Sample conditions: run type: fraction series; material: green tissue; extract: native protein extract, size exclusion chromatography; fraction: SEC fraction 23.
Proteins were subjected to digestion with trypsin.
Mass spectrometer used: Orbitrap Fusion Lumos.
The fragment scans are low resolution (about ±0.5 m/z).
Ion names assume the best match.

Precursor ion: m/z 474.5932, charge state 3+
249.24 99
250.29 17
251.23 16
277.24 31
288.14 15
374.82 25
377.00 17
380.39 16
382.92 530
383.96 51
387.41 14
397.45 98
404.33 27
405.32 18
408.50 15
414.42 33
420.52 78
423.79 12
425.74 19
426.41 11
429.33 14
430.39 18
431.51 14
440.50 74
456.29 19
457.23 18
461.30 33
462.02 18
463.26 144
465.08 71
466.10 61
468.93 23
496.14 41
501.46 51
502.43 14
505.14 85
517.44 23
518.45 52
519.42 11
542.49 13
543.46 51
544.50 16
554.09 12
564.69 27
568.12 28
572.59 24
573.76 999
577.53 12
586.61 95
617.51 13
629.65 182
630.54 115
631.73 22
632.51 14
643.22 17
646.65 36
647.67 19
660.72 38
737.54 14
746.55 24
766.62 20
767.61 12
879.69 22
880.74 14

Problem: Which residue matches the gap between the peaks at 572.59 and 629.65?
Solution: For a gap of 57.06, the match is glycine (G), with residue mass 57.02.

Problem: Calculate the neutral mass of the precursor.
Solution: 1420.758 Da, where the mass equals 3 times (m/z − 1.00728).

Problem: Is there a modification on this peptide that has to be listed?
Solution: No.

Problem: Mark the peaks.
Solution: [(249.24, "a2"), (277.24, "b2"), (382.92, "y10 3+"), (397.45, "b6 2+"), (414.42, "b3"), (440.50, "y8 2+"), (501.46, "y4"), (502.43, "y4 isotope"), (505.14, "y9 2+"), (518.45, "b9 2+"), (543.46, "b4"), (544.50, "b4 isotope"), (568.12, "b10 2+"), (572.59, "y5"), (573.76, "y10 2+"), (629.65, "y6"), (879.69, "y8"), (880.74, "y8 isotope")]

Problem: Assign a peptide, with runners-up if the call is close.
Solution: YLHELHGANVIR [confident]